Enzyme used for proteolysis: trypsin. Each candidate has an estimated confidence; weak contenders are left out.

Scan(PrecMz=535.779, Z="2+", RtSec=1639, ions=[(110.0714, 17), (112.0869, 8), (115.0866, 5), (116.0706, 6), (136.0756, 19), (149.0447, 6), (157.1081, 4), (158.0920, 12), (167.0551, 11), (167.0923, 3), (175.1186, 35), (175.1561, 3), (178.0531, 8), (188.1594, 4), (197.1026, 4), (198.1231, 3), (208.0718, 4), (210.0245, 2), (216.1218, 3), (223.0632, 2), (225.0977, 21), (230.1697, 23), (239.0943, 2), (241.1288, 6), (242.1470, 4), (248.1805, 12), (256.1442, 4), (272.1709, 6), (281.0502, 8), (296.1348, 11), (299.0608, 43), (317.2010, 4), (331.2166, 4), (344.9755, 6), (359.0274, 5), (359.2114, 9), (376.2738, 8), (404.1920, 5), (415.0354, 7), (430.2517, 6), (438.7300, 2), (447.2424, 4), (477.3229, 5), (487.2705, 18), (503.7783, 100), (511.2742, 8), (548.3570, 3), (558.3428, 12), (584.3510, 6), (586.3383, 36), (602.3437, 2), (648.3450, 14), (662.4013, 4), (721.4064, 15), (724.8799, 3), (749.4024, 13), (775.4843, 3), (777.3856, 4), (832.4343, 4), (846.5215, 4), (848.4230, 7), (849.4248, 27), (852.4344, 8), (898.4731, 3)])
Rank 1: [TMT6plex]-EAGVYM[Oxidation]R
Confidence: very strong
Other candidates: -
Mods: a TMT 6/10/11-plex tag on the N-terminus and oxidation on M6 | Elemental formula: C43[13C]4H76N11[15N]O14S | Theoretical neutral mass: 1069.5429 Da | Share of listed intensity explained: 50% | Bonds covered: 6 of 6 | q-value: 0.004 | Stretches of unproven order: none
Peak assignments: R-NH3 immonium = 112.0869; Y immonium = 136.0756; y1-H2O = 157.1081; y1-NH3 = 158.0920; y1 = 175.1186; cleaved tag = 230.1697; a1 = 331.2166; b1 = 359.2114; b2 = 430.2517; b3 = 487.2705; p-CH4SO(2+) = 503.7783; a4 = 558.3428; b4 = 586.3383; y6-CH4SO = 648.3450; a5 = 721.4064; b5 = 749.4024; b6-CH4SO = 832.4343